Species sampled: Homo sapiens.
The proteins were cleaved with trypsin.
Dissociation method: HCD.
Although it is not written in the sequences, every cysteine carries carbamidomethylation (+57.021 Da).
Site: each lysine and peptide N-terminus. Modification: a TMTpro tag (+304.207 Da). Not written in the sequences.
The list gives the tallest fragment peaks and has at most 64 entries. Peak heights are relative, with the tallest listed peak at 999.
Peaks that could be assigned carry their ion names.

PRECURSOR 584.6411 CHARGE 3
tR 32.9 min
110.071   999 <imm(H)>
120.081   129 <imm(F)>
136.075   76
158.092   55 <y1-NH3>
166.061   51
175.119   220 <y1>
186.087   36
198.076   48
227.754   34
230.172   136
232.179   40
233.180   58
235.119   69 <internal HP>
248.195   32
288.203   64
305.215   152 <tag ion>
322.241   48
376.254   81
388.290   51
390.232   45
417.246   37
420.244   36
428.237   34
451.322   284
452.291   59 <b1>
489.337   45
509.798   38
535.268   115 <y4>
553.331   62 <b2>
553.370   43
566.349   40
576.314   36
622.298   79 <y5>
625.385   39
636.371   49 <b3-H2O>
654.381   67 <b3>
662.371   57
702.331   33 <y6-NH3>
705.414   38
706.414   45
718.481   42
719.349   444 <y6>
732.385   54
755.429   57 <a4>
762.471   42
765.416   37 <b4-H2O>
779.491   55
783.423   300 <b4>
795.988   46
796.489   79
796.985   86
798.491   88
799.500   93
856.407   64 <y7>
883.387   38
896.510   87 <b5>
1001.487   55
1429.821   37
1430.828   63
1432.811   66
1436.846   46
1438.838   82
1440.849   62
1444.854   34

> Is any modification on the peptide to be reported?
No modifications to list.

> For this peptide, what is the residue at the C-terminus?
The residue is arginine (R).

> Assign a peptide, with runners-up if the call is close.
{"FTTEIHPSCVTR": "99%"}

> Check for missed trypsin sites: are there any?
No missed sites.

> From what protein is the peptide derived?
Ephrin type-A receptor 2 (EPHA2, P29317), residues 604 to 615.